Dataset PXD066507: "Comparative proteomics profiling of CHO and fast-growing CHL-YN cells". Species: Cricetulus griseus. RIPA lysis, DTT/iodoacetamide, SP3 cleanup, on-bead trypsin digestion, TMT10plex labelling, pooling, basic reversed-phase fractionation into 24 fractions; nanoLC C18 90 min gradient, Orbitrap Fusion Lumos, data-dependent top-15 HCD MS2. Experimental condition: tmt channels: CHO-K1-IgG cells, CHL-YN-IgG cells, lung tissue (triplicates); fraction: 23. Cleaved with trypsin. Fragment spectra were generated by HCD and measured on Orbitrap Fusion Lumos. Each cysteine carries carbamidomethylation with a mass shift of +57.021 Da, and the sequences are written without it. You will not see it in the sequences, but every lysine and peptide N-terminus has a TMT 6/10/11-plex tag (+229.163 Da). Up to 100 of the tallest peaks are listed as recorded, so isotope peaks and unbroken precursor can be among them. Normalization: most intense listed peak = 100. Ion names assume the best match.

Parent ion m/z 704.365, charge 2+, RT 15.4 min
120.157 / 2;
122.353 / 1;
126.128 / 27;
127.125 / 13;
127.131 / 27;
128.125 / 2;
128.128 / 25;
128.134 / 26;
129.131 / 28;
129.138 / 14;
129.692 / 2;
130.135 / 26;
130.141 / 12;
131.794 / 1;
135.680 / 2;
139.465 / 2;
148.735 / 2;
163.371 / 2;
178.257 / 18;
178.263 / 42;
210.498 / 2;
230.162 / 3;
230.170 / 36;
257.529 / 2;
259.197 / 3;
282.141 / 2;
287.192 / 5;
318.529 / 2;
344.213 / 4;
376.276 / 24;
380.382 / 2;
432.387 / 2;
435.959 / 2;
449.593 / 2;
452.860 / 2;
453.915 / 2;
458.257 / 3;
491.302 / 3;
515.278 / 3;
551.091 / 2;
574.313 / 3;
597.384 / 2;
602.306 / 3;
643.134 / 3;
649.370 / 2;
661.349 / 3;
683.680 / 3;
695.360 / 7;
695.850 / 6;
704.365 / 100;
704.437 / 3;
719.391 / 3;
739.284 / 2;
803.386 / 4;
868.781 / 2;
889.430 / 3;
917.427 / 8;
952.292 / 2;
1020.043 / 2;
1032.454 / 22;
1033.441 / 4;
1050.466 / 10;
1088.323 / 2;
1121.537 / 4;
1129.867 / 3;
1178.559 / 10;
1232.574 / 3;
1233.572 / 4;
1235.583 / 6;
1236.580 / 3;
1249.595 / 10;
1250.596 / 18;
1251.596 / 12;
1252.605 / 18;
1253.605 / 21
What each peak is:
| m/z | ion |
|---|---|
| 376.276 | y1 |
| 491.302 | y2 |
| 719.391 | y4 |
| 1121.537 | y10 |
| 287.192 | b1 |
| 344.213 | b2 |
| 458.257 | b4 |
| 515.278 | b5 |
| 602.306 | b6 |
| 803.386 | b8 |
| 917.427 | b9 |
| 1032.454 | b10 |
| 259.197 | a1 |
| 574.313 | a6 |
| 889.430 | a9 |
| 695.360 | precursor-H2O++ |
| 695.850 | precursor-NH3++ |
| 704.365 | precursor++ |
| 230.170 | whole tag |
| 126.128 | tag reporter |
| 127.125 | tag reporter |
| 127.131 | tag reporter |
| 128.125 | tag reporter |
| 128.128 | tag reporter |
| 128.134 | tag reporter |
| 129.131 | tag reporter |
| 129.138 | tag reporter |
| 130.135 | tag reporter |
| 130.141 | tag reporter |
Interpretation: GGGGGSSNNDK
Confidence: 99%
Could also be: -
Elemental formula: C50[13C]8H96N16[15N]2O22
Calculated monoisotopic mass: 1406.7156 Da
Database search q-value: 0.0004